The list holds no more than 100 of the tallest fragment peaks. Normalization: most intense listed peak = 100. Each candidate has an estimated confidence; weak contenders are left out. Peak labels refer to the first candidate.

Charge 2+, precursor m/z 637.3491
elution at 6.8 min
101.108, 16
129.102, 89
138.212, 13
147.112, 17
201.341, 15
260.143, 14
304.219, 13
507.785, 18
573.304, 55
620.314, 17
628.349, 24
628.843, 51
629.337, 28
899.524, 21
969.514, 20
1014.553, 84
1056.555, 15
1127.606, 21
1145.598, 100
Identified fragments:
ion	m/z
y1+ +K	147.112
y8+	899.524
y9+ +D	1014.553
y9++	507.785
y10+ +M	1145.598
y10++	573.304
b2+ +KM	260.143
b8+	969.514
b9+ +S	1056.555
b10+ +A	1127.606
y1-H2O+	129.102
a1+	101.108
prec-H2O++	628.349
prec-NH3++	628.843
Possible peptides:
* KMDEVRPISAK: 99%
Modifications: none; Matched intensity: 86%; Cleavages seen: 6 of 10; Source protein: Polyribonucleotide nucleotidyltransferase (pnp, A0A4P9C4Q7); Location: 316-326; Protein's organism: Eubacterium maltosivorans; Order not fixed by the main ion series: E4-I8

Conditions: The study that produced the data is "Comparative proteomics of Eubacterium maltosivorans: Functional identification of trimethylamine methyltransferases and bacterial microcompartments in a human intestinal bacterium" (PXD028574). Sample organism: Eubacterium maltosivorans. The sample: material: cells; medium: basal medium with 2.5 g/L peptone and 2.5 g/L yeast extract; treatment: betaine; dose: 20 mM; time: late exponential phase. The digest was prepared with trypsin. Instrument used: Orbitrap Exploris 480. Fragmentation used: HCD.